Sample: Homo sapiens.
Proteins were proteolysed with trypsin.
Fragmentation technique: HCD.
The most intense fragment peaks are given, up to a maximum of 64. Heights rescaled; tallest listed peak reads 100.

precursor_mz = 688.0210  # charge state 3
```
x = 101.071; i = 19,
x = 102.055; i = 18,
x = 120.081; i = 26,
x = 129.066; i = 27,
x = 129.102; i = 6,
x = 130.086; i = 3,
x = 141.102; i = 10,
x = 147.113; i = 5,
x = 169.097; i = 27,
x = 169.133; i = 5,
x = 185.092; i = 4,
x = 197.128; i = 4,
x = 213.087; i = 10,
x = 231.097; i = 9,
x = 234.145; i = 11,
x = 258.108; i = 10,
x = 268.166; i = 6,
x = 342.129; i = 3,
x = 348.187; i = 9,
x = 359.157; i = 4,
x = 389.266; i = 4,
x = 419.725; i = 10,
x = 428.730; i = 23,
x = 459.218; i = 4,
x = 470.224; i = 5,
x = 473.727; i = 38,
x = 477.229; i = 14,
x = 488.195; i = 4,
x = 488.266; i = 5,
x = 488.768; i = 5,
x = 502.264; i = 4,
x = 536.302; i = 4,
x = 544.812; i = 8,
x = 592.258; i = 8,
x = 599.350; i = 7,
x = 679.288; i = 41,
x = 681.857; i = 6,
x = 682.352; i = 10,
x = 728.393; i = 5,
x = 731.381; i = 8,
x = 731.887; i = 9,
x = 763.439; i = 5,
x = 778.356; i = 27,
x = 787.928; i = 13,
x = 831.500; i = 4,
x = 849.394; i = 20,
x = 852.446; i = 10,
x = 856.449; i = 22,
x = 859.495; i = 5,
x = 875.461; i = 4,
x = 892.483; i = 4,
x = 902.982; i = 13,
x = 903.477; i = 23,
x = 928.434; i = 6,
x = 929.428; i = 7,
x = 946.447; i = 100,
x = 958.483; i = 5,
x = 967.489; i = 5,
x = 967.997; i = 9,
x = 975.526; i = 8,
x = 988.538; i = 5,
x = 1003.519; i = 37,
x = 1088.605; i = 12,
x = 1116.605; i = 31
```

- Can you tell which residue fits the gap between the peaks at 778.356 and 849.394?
  With a residue mass of 71.037, alanine (A) matches the gap of 71.038.

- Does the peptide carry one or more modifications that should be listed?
  None to report.

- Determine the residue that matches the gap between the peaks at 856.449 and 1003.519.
  The gap is 147.070, which matches phenylalanine (F), residue mass 147.068.

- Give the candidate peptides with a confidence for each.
  GAETELVRFLPAVSDENSK - near certain, 99%

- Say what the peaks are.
  a2 = 101.071; imm(E) = 102.055; imm(F) = 120.081; b2 = 129.066; y1-18 = 129.102; y1-17 = 130.086; internal PA-28 = 141.102; y1 = 147.113; internal PA = 169.097; internal ET-18 = 213.087; internal ET = 231.097; y2 = 234.145; b3 = 258.108; internal PAV = 268.166; y3 = 348.187; b4 = 359.157; b8-18^2+ = 419.725; b8^2+ = 428.730; y4-18 = 459.218; internal PAVSD = 470.224; y9^2+ = 473.727; y4 = 477.229; b5 = 488.195; b9^2+ = 502.264; y5 = 592.258; y6 = 679.288; y12^2+ = 681.857; prec-17^3+ = 682.352; y13^2+ = 731.381; y13^2+ isotope = 731.887; y7 = 778.356; y14^2+ = 787.928; y8 = 849.394; y15^2+ = 852.446; b8 = 856.449; y16^2+ = 902.982; y16^2+ isotope = 903.477; y9-18 = 928.434; y9-17 = 929.428; y9 = 946.447; b18^2+ = 958.483; y17^2+ = 967.489; y17^2+ isotope = 967.997; a9 = 975.526; b9 = 1003.519; a10 = 1088.605; b10 = 1116.605